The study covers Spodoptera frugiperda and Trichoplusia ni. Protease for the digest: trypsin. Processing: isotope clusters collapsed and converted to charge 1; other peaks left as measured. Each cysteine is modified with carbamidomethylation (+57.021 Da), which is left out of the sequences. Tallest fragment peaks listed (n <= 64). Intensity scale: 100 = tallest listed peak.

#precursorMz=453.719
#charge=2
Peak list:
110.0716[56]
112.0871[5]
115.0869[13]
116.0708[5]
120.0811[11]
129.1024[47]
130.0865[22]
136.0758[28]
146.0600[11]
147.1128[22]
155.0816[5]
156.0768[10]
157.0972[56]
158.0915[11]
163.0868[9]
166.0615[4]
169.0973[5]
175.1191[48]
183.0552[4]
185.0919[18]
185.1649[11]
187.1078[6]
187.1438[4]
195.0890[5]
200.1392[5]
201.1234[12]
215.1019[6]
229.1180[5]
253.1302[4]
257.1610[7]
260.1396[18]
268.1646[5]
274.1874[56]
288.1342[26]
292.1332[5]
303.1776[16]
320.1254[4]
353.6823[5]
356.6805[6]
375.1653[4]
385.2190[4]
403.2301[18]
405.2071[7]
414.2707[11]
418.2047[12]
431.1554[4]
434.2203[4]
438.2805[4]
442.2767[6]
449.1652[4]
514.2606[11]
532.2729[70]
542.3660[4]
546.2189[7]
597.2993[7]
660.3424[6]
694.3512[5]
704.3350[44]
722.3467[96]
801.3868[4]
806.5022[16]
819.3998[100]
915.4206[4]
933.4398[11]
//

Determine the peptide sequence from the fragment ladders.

The precursor, m/z 453.719 with charge state 2+, has neutral mass 905.423 Da.

y ions: C-terminus first, starting mass water plus a proton (19.018):
y1 175.1191: +156.1013 = R
y2 274.1874: +99.0683 = V
y3 403.2301: +129.0427 = E
y4 532.2729: +129.0428 = E
y5 722.3467: +190.0738 = W(+3.99)
y6 819.3998: +97.0531 = P
Last y -> MH+ (whole peptide): 87.03 = S

b ladder as read from the N-terminus, with a proton (1.007) as the base:
b2 185.0919: +184.0846 = a mass that would fit P + S
b3 375.1653: +190.0734 = W(+3.99)

Record: peptide SPW(+3.99)EEVR, matched; mass 905.424 Da, calculated.

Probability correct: 90%
Fragment ions:
y1	175.1191
y2	274.1874
y3	403.2301
y4	532.2729
y5	722.3467
y6	819.3998
b2	185.0919
b3	375.1653
y1-NH3	158.0915
y2-NH3	257.1610
y3-H2O	385.2190
y4-H2O	514.2606
y5-H2O	704.3350
y6-H2O	801.3868
a2	157.0972
internal-EV-CO	201.1234
internal-EV	229.1180
internal-PW(+3.99)-CO	260.1396
internal-PW(+3.99)	288.1342
internal-W(+3.99)E	320.1254
internal-W(+3.99)EE-H2O	431.1554
internal-W(+3.99)EE	449.1652
internal-PW(+3.99)EE	546.2189
Imm-R-NH3	112.0871